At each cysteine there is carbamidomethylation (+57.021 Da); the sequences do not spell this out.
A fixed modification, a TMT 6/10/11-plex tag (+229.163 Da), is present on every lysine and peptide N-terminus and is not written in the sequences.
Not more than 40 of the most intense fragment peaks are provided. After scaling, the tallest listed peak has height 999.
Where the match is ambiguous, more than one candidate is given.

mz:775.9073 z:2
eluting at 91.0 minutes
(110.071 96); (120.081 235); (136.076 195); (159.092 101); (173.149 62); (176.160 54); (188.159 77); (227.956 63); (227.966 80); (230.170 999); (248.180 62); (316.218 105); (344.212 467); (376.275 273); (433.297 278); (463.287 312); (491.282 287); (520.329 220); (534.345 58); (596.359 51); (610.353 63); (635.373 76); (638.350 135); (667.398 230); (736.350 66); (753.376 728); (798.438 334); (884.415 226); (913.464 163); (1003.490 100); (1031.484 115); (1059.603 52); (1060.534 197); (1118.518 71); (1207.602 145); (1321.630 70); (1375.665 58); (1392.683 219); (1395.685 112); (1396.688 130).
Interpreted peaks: y1 +K 376.275, y2 +G 433.297, y3 +S 520.329, y4 +F 667.398, y5 +M 798.438, y6 +D 913.464, y7 +F 1060.534, y8 +F 1207.602, b1 +N 344.212, b2 +F 491.282, b3 +F 638.350, b4 +D 753.376, b5 +M 884.415, b6 +F 1031.484, b7 +S 1118.518, b4-NH3 736.350, a1 316.218, a2 463.287, a3 610.353, a6 1003.490, F immonium 120.081, cleaved tag 230.170
Likeliest peptide: NFFDMFSGK
Confidence in the match: confident
Next best: none found
Chemical formula: C67[13C]8H109N13[15N]2O18S
Mass error: -0.3 ppm
Matched intensity: 78%
Bonds covered: 8 of 8
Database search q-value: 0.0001

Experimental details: Biological source: Drosophila melanogaster. Proteins were proteolysed with trypsin. The fragmentation method was HCD, and the measurements were made on Orbitrap Fusion.